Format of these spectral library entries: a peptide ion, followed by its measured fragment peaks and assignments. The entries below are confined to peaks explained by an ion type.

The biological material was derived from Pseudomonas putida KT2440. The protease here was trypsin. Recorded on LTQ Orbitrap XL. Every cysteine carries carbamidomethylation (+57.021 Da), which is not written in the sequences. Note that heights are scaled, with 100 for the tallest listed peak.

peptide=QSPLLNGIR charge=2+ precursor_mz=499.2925
70.066|45 [imm. P]
86.097|100 [imm. L/I]
175.118|22 [y1]
183.149|15 [int PL-CO]
188.102|8 [a2]
198.087|33 [b2-H2O]
211.144|3 [int PL]
216.098|7 [b2]
296.125|8 [b3-NH3]
391.747|41 [y7++]
459.267|21 [y4]
490.287|30 [precursor-H2O++]
572.349|27 [y5]
685.439|4 [y6]
782.488|67 [y7]
Probability: 99%